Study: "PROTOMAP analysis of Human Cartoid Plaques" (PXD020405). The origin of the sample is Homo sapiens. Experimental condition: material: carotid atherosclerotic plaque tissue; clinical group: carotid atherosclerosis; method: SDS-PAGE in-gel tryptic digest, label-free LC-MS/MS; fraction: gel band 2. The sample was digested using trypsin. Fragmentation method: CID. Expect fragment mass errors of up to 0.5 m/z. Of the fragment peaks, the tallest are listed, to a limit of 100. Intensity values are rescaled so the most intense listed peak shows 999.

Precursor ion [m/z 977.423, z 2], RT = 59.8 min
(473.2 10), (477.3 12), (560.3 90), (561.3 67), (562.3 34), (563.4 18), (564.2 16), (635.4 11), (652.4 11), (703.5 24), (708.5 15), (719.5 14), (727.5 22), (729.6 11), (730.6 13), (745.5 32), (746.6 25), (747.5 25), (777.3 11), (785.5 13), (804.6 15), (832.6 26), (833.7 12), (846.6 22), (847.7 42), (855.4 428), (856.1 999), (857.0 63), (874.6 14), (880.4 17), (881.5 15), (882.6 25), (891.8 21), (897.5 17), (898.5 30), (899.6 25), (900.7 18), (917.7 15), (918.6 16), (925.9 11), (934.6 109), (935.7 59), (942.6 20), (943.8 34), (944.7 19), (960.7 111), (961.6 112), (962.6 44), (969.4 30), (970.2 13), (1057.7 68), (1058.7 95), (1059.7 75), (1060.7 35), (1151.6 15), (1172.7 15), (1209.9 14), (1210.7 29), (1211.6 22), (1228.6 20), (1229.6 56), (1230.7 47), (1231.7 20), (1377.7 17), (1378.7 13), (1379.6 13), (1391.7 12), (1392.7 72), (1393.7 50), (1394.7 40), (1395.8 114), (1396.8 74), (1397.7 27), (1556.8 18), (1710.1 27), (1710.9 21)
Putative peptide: C(+71.04)APGYYGNPSQGQPC(+57.02)QR (prob. 0.35)
Interpreted peaks: y4 (560.3); y6-H2O (727.5); y6 (745.5); y15(2+) or y7-H2O (855.4); b8 (897.5); y8-H2O (942.6); y8 (960.7); y9 (1057.7); y11-H2O (1210.7); b13 (1394.7)